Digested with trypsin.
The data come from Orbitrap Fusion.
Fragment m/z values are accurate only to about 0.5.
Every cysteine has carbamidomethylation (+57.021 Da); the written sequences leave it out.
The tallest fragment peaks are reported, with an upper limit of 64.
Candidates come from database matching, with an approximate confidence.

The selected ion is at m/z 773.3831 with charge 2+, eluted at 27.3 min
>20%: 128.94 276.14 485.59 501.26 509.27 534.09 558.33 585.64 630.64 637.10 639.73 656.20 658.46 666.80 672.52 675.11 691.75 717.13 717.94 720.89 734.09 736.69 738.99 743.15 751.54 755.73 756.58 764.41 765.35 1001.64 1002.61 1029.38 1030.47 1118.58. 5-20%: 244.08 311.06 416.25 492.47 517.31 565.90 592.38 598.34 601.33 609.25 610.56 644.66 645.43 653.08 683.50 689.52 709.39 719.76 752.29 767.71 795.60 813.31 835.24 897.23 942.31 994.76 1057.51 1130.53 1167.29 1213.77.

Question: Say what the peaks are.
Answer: y2 at 276.14; y4 at 517.31; y8 at 1001.64; y8++ at 501.26; y9 at 1130.53; y9++ at 565.90; y10++ at 609.25; y12++ at 717.13; b4 at 416.25; b7 at 813.31; b9 at 1029.38; b3-H2O at 311.06; prec-H2O++ at 764.41; prec-NH3++ at 765.35; b9 isotope at 1030.47

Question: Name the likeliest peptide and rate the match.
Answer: ITNSEHMTDLKEK
Confidence in the match: high, 99%

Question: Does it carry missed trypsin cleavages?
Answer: Number missed: 1, directly after K11.

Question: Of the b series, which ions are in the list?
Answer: b4, b7 and b9.

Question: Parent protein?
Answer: Chalcone synthase (CHS, P13114), residues 48 to 60 (not unique: other genes encoding it, 2).